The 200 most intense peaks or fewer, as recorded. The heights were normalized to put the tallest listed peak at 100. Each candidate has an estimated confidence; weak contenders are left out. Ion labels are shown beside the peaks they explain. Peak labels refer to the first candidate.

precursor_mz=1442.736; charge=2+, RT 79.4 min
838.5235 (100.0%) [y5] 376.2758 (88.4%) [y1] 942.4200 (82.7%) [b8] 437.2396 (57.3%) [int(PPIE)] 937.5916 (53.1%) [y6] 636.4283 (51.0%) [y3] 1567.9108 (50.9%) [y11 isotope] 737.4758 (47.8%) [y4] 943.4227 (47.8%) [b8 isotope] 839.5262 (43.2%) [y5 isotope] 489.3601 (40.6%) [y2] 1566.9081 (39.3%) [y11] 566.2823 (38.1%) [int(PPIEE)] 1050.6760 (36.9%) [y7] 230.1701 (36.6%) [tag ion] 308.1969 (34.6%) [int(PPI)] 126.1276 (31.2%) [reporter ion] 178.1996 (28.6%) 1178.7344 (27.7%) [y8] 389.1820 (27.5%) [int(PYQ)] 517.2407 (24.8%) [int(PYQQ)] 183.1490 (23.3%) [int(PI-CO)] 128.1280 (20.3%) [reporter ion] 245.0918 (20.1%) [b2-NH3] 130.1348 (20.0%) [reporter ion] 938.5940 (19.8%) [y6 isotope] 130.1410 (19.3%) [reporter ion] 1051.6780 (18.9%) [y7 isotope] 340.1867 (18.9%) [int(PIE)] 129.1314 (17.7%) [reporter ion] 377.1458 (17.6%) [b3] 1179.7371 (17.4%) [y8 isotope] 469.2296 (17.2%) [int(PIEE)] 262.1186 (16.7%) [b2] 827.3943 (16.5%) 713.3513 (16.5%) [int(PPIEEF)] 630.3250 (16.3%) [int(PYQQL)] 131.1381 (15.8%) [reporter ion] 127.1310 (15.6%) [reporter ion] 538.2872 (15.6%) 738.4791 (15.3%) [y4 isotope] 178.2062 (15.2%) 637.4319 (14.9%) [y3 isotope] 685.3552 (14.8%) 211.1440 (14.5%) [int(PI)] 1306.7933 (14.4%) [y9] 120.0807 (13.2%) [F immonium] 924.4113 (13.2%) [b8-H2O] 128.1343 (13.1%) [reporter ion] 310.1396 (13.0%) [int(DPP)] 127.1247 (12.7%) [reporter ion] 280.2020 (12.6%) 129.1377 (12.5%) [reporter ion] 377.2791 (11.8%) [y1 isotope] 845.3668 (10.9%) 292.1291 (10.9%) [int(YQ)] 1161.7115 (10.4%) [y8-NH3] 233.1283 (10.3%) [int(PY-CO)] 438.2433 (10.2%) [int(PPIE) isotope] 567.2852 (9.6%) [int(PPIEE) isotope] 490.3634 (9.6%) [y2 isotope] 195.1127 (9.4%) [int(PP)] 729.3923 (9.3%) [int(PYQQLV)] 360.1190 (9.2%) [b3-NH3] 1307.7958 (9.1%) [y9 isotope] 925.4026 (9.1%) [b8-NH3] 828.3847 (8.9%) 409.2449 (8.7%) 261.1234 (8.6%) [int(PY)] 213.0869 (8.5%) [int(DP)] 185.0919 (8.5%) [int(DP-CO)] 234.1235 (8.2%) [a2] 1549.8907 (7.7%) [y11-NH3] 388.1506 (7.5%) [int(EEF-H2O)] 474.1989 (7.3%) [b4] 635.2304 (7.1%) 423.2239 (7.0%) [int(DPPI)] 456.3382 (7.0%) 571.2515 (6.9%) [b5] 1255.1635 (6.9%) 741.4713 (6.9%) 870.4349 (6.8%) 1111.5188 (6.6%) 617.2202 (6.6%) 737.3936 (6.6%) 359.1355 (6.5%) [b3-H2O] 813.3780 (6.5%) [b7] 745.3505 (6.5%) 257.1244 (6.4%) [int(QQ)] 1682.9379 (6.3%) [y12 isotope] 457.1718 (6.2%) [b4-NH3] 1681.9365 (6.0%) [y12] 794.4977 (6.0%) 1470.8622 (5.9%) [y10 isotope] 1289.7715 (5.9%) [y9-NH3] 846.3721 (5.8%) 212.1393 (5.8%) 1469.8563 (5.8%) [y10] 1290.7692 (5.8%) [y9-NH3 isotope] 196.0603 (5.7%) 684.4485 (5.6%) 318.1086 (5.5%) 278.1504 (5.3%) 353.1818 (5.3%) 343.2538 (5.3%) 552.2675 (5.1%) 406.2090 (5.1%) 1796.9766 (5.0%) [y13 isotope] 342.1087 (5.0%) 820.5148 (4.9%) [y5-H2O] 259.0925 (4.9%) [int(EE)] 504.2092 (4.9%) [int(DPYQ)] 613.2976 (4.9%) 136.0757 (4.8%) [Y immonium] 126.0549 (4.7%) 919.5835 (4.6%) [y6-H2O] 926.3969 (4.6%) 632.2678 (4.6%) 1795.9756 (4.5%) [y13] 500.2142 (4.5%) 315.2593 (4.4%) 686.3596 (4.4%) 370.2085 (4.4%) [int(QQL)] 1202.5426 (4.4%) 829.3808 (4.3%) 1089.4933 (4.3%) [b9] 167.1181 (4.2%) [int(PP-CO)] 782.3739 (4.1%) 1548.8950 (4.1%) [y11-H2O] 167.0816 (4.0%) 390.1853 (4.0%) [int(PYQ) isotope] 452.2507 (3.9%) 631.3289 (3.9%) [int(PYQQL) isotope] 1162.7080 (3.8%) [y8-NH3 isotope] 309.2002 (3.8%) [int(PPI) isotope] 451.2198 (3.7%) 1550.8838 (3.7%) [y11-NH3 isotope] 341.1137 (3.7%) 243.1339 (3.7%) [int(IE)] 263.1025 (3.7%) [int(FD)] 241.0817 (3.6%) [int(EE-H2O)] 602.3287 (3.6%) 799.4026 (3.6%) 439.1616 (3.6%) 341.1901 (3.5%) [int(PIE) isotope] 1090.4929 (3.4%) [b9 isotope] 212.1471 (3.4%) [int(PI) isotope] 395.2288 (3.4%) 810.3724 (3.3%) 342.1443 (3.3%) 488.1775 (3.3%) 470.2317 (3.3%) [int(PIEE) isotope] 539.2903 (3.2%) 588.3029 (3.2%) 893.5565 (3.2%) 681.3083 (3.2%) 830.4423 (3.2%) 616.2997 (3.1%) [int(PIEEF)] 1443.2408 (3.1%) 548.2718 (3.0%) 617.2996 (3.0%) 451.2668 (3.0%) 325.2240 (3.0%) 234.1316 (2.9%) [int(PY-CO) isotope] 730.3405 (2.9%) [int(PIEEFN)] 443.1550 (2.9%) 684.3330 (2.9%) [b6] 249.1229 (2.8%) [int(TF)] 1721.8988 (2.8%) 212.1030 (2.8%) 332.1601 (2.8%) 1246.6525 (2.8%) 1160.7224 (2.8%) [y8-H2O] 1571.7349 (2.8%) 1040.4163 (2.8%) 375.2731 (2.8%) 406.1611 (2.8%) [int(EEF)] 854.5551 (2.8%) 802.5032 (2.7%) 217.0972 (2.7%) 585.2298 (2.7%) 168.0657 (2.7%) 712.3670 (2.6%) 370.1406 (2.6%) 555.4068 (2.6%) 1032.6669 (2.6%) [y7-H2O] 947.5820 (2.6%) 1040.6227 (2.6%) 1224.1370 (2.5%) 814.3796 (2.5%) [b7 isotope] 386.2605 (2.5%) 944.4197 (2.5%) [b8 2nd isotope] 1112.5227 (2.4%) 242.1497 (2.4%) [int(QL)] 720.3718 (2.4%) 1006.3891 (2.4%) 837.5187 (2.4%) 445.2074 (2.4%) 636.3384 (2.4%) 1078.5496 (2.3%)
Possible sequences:
- NFDPPIEEFNDPYQQLVTTFIK[TMT6plex] [very strong]
Mods: a TMT 6/10/11-plex tag on K22; Monoisotopic mass: 2883.4534 Da; Intensity explained: 80%; Cleavages seen: 20 of 21; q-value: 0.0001; Protein match: Prenylcysteine oxidase 1 (Pcyox1, Q9CQF9); Position in protein: 328-349; Protein's organism: Mus musculus; Precursor neutral mass: 2883.457 Da; Residues whose order the peaks leave open: N1-F2

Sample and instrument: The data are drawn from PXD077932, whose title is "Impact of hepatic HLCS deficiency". The sample was taken from Mus musculus. Sample details: run type: fraction series; material: liver; genotype: Hlcs floxed; time: 24 h fasted; tmt mix: eGFP-injected control and iCre-injected Hlcs liver knockout; fraction: 4. The digest was prepared with trypsin. For these measurements the instrument was Orbitrap Fusion Lumos and fragmentation was done by HCD.